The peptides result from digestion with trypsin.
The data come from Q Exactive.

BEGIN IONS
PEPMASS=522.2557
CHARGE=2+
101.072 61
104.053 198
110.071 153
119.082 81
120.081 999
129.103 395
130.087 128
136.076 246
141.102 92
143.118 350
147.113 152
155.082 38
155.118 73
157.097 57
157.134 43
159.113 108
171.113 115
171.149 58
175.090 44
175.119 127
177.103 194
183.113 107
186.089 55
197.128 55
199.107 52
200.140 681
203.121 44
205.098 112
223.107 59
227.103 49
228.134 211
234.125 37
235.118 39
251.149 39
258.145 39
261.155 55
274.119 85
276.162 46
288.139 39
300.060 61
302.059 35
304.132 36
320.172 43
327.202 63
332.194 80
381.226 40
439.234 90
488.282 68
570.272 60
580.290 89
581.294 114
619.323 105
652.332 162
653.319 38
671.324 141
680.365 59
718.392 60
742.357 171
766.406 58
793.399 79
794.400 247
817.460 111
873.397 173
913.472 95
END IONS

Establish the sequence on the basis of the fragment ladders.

Neutral mass 1042.497 Da (precursor m/z 522.2557, 2+).

Reading from the C-terminal end, the y series starts at water plus a proton (19.018):
y1 175.119: +156.101 = R
y2 276.162: +101.043 = T
y3 439.234: +163.072 = Y
y4 570.272: +131.038 = M
y5 671.324: +101.052 = T
y6 742.357: +71.033 = A
y7 873.397: +131.040 = M
MH+ minus the last y ion: 170.11 = a gap (could be A + V, or G + L/I, in either order)

Result: (170.11 Da)MATMYTR, incomplete where a mass is shown.

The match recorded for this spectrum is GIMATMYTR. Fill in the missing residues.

The gap of 170.11 is GI, calculated 170.106.
Total: 1042.494 Da calculated, 1042.497 Da from the precursor.

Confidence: almost certain
Identified fragments:
143.12,a2
136.08,immonium Y
104.05,immonium M
873.40,y7
742.36,y6
671.32,y5
175.12,y1
171.11,b2
439.23,y3
570.27,y4
276.16,y2
653.32,y5-H2O
304.13,MAT internal